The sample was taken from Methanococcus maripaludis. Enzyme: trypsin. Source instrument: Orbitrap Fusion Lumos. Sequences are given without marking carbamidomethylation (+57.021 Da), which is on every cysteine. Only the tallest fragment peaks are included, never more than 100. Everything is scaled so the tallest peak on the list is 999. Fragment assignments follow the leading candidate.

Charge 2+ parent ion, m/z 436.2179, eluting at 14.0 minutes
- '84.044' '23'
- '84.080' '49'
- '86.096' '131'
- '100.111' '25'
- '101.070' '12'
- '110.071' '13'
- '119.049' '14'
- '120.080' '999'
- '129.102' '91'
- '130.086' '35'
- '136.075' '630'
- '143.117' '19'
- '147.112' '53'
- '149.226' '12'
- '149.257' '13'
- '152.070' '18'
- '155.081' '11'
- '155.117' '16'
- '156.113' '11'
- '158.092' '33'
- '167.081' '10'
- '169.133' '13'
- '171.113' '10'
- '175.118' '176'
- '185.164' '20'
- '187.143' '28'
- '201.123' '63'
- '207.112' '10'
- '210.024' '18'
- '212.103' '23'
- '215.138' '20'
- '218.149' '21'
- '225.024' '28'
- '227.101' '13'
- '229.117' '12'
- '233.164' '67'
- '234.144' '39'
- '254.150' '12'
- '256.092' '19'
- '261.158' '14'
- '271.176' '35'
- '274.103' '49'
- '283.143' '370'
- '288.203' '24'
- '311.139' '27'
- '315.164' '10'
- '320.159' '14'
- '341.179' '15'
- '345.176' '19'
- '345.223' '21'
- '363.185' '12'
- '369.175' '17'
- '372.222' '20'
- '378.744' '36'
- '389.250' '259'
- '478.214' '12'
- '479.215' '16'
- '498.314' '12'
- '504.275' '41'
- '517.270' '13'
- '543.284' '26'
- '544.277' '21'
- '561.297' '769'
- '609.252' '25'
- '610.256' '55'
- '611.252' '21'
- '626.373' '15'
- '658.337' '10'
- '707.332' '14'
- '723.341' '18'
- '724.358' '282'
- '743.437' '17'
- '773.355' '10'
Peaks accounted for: immonium F at 120.08; y5 at 561.30; immonium Y at 136.08; a2 at 283.14; y6 at 724.36; y3 at 389.25; y1 at 175.12; immonium L/I at 86.10; int GDT at 274.10; y4 at 504.28; y2-NH3 at 271.18; y1-NH3 at 158.09; int TL-CO at 187.14; b2 at 311.14; y5-H2O at 543.28; y2 at 288.20; y3-NH3 at 372.22; int TL at 215.14; int GDT-H2O at 256.09; y6-NH3 at 707.33
Ranked matches: {"FYGDTLR": "99%"}
Modifications: none; Calculated mass: 870.4236 Da; Error: -2.7 ppm; Bond coverage: 6 of 6; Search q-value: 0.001; Neutral mass: 870.421 Da; Termini: one end was not made by the enzyme; Order not fixed by the main ion series: none